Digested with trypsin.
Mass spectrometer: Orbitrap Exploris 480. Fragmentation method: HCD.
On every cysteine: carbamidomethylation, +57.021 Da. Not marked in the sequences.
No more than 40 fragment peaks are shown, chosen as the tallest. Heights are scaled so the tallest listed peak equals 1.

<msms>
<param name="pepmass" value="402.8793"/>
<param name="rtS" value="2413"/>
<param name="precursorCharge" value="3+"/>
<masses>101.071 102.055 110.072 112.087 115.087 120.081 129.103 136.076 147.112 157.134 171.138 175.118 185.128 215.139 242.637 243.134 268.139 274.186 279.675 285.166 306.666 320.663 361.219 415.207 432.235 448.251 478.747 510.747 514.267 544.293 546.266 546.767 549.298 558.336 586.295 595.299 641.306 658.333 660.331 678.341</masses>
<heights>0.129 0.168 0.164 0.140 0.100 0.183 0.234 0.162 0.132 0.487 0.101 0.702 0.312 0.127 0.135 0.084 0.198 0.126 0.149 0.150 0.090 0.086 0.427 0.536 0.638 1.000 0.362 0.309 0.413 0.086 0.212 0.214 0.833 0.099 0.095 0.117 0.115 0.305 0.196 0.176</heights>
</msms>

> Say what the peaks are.
175.118 -> y1 +R; 274.186 -> y2 +V; 361.219 -> y3 +S; 448.251 -> y4 +S; 549.298 -> y5 +T; 678.341 -> y6 +E; 285.166 -> b2 +QR; 432.235 -> b3 +F; 658.333 -> b5 +PE; 660.331 -> y6-H2O; 268.139 -> b2-NH3; 415.207 -> b3-NH3; 641.306 -> b5-NH3; 320.663 -> b5-H2O^2; 101.071 -> a1; 102.055 -> immonium E; 112.087 -> immonium R-NH3; 120.081 -> immonium F

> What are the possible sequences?
#1 QRFPETSSVR (very high)